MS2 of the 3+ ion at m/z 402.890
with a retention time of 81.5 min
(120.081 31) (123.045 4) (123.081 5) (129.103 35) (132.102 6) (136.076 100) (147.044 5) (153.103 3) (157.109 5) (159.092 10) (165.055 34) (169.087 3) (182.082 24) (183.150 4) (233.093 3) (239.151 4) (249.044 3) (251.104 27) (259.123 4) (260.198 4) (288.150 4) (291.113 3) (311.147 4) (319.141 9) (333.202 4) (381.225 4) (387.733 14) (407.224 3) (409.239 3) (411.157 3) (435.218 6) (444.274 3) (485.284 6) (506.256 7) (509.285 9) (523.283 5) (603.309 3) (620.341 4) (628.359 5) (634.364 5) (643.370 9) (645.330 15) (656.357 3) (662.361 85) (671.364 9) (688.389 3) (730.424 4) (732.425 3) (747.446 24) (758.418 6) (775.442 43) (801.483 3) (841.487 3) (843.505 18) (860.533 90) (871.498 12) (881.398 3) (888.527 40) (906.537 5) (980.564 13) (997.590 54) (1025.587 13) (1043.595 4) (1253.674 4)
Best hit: RMFARLLHY [0.99]
Elemental formula: C56H87N17O11S
Matched intensity: 64%
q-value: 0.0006
Protein match: GATOR1 complex protein NPRL3 (NPRL3, Q12980)
Location: 511-519
Organism: Homo sapiens
Measured neutral mass: 1205.648 Da
Order taken from the database: R1-M2
Assignments:
- F immonium, 120.081
- Y immonium, 136.076
- y1, 182.082
- b2, 288.150
- y2, 319.141
- a3, 407.224
- b3, 435.218
- b4, 506.256
- a5, 634.364
- b5-17, 645.330
- b5, 662.361
- a6, 747.446
- b6-17, 758.418
- b6, 775.442
- a7, 860.533
- b7-17, 871.498
- b7, 888.527
- a8, 997.590
- b8, 1025.587

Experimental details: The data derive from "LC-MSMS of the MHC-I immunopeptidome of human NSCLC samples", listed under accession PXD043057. The sample was obtained from Homo sapiens. Experimental condition: material: lung tumor tissue; clinical group: non-small cell lung carcinoma; extract: MHC class I immunoprecipitation (W6/32), eluted peptides. Prep note: protease digestion skipped. The instrument was orbitrap.